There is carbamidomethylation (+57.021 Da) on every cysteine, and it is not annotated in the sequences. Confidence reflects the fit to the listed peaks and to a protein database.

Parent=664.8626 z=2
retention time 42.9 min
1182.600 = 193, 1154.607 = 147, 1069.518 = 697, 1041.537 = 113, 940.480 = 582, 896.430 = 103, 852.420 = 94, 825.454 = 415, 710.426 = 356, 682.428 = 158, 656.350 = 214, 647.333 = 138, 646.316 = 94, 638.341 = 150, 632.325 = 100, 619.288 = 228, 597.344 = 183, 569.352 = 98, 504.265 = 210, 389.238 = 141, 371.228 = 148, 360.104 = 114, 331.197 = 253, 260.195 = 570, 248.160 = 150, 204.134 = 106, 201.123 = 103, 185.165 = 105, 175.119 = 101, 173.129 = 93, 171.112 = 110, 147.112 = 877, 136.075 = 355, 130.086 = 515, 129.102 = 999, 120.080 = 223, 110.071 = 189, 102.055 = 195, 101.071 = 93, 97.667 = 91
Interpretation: RAQQIIDDELK [0.99]
PTMs: none | Mass error: +0.8 ppm | Backbone bonds with an ion: 6 of 10
Fragment matches: 129.102 -> y1-H2O, 147.112 -> y1, 1069.518 -> b9, 940.480 -> b8, 260.195 -> y2, 130.086 -> y1-NH3, 825.454 -> b7, 710.426 -> b6, 619.288 -> y5, 656.350 -> parent-NH3++, 504.265 -> y4, 102.055 -> imm. E, 1182.600 -> b10, 597.344 -> b5, 682.428 -> a6, 371.228 -> y3-H2O, 1154.607 -> y10-H2O, 389.238 -> y3, 360.104 -> internal-DDE, 569.352 -> a5, 101.071 -> imm. Q

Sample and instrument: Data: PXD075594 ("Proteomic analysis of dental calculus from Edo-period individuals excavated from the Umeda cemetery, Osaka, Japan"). Experimental condition: organism: Homo sapiens; material: dental calculus (archaeological). The protease here was trypsin. Instrument: Q Exactive Plus; fragmentation: HCD.